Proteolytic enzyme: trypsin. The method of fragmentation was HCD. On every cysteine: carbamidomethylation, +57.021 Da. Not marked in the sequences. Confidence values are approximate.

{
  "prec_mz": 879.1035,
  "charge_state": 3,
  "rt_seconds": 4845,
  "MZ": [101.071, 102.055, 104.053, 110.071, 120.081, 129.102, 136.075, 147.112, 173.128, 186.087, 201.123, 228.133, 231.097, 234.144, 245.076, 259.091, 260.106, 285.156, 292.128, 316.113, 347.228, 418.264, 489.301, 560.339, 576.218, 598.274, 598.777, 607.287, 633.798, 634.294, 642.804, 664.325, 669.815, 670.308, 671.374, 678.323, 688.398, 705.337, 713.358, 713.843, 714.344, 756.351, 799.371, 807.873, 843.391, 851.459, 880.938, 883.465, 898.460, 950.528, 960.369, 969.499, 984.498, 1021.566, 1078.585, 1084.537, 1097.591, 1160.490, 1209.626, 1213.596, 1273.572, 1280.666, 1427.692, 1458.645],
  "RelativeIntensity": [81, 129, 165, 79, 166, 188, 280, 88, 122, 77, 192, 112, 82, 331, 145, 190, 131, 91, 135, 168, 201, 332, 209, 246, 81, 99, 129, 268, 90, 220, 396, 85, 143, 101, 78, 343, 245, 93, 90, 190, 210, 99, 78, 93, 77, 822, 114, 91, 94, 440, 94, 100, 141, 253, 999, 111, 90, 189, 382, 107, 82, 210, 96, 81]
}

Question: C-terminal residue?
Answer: Lysine (K).

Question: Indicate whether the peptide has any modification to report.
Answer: No modification to report.

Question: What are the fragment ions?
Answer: 147.112 [y1 +K]; 234.144 [y2 +S]; 347.228 [y3 +L]; 418.264 [y4 +A]; 489.301 [y5 +A]; 560.339 [y6 +A]; 688.398 [y7 +Q]; 851.459 [y8 +Y]; 950.528 [y9 +V]; 1021.566 [y10 +A]; 1078.585 [y11 +G]; 1209.626 [y12 +M]; 1280.666 [y13 +A]; 259.091 [b2 +EE]; 898.460 [b8]; 969.499 [b9 +A]; 607.287 [b11^2+ +DE]; 642.804 [b12^2+ +A]; 678.323 [b13^2+ +A]; 713.843 [b14^2+ +A]; 807.873 [b16^2+ +MG]; 843.391 [b17^2+ +A]; 129.102 [y1-H2O]; 201.123 [y4-NH3^2+]; 671.374 [y7-NH3]; 598.777 [b11-NH3^2+]; 633.798 [b12-H2O^2+]; 634.294 [b12-NH3^2+]; 669.815 [b13-NH3^2+]; 102.055 [a1]; 231.097 [a2]; 186.087 [internal-NA]; 228.133 [internal-NI]; 245.076 [internal-DE]; 260.106 [internal-AMG]; 292.128 [internal-YQ]; 316.113 [internal-ADE]; 101.071 [imm(Q)]; 104.053 [imm(M)]; 136.075 [imm(Y)]; 714.344 [b14^2+ 13C]

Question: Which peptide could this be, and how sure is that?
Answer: {"EELGKNINADEAAAMGAVYQAAALSK": "99%"}

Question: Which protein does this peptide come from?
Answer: Hypoxia up-regulated protein 1 (HYOU1, Q9Y4L1), residues 403 to 428.

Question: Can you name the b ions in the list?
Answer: b2, b8, b9, b11, b12, b13, b14, b16 and b17.